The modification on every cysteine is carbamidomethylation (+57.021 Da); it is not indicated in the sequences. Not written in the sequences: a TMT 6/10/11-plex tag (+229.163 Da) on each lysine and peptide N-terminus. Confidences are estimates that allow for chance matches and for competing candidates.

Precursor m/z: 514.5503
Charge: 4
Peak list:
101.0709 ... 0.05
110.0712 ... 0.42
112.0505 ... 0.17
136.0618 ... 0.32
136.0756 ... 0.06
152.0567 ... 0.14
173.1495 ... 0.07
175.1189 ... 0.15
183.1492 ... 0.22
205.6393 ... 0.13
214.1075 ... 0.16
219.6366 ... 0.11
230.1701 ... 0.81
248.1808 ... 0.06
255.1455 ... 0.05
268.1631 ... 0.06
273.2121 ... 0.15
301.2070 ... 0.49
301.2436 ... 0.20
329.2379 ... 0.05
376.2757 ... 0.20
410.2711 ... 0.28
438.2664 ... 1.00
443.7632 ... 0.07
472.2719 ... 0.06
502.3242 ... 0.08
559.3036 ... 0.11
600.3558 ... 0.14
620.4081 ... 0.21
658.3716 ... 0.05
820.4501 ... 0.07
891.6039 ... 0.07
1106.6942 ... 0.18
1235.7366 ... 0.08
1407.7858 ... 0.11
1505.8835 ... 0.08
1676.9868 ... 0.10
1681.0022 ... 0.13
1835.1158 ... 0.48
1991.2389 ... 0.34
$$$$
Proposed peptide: AHPLGDEGGTASKK
Match confidence: confident
Modified residues: only the fixed ones
Elemental formula: C81[13C]12H154N21[15N]3O27
Error: -0.4 ppm
From protein: UPF0488 protein C8orf33 (C8orf33, Q9H7E9)
Protein positions: 57-70
Taxon: Homo sapiens
Measured neutral mass: 2054.172 Da
Residues the ladder does not order: G5-D6, G8-T10, A11-K13
Fragment ions:
  438.2664 b2+
  230.1701 cleaved tag
  301.2070 b1+
  110.0712 immonium H
  410.2711 a2+
  376.2757 y1+
  1106.6942 y7+
  273.2121 a1+
  1407.7858 y10+
  219.6366 b2++
  1235.7366 y8+
  891.6039 y4+
  820.4501 b6+
  268.1631 b3++

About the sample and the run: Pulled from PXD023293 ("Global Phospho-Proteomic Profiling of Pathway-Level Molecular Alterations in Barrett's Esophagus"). The analysed material came from Homo sapiens. Digestion of the proteins employed trypsin. Data acquired on Q Exactive HF-X. These are deconvoluted peaks, so an ion of higher charge, the precursor included, can appear at its 1+ m/z.